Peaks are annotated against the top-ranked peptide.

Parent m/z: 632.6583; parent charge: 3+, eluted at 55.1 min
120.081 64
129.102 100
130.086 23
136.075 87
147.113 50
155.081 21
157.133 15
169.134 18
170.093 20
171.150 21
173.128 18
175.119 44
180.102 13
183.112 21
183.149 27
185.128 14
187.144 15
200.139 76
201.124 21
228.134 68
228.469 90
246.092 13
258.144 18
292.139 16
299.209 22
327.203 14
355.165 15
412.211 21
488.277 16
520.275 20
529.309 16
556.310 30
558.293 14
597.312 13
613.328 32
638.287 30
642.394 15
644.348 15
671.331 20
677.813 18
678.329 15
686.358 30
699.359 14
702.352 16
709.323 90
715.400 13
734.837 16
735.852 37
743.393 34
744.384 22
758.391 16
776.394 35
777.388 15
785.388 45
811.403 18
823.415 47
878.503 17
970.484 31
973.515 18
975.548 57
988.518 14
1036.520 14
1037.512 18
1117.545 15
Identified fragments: y1 175.119, y6 686.358, y7 823.415, y7++ 412.211, y8 970.484, y11++ 671.331, y12++ 735.852, y13++ 785.388, b3 228.134, b4 327.203, a3 200.139, a4 299.209, immonium F 120.081
Candidate: AGVVVEEELFHQQGTPR
Assignment confidence: confident
Other possibilities: n/a
PTMs: none
Calculated monoisotopic mass: 1894.9537 Da
Mass error: -0.3 ppm
Intensity explained: 28%
Bonds covered: 8 of 16
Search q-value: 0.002
Protein's organism: Homo sapiens
Neutral mass: 1894.953 Da
Stretches of unproven order: A1-V3, E7-L9, Q12-P16

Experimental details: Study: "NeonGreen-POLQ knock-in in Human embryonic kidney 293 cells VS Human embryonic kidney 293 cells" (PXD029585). The biological source of the sample is Homo sapiens. Experimental condition: strain: HEK-293T; material: nuclear extract; extract: mNeonGreen-Trap immunoprecipitation. Peptides were generated by digestion with trypsin. Spectra were acquired by HCD fragmentation; the instrument was Orbitrap Exploris 480.